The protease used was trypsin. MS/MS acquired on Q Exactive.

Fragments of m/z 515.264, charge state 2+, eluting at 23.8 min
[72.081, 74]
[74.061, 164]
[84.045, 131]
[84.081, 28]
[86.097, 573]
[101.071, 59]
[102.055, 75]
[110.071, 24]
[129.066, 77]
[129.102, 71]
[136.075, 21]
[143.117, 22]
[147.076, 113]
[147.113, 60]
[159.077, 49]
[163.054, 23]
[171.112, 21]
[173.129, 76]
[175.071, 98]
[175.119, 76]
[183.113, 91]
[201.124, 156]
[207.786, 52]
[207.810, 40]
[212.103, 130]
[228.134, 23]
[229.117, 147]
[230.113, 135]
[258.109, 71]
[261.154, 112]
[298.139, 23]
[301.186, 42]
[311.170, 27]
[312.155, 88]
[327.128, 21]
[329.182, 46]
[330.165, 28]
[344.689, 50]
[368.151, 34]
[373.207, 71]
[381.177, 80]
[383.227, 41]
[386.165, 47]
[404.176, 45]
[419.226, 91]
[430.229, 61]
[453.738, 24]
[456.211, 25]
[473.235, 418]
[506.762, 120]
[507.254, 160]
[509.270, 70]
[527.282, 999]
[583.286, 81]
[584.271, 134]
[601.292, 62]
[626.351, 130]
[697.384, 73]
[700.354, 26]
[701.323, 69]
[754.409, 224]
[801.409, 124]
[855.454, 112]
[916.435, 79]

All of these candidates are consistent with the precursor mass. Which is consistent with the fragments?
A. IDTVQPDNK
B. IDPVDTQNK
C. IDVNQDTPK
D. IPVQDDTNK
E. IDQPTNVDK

Selected: A, IDTVQPDNK. The matched b and y ions number 9 for A, 5 for B, 4 for C, 3 for D and 4 for E.

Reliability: 99%
Identified fragments:
ion	m/z
Imm-L/I	86.097
y(4)	473.235
Imm-T	74.061
a(2)	201.124
b(2)	229.117
y(5)-NH3	584.271
Imm-Q-NH3	84.045
y(7)	801.409
y(2)	261.154
b(3)-H2O	312.155
y(5)-H2O	583.286
y(8)	916.435
Imm-V	72.081
y(1)-H2O	129.102
y(5)	601.292
y(1)	147.113
Imm-Q	101.071
int(TVQ)	329.182
b(3)	330.165
Imm-K-NH3	84.081
int(TVQ-H2O)	311.170
y(6)	700.354
y(4)-NH3	456.211
int(PDN)	327.128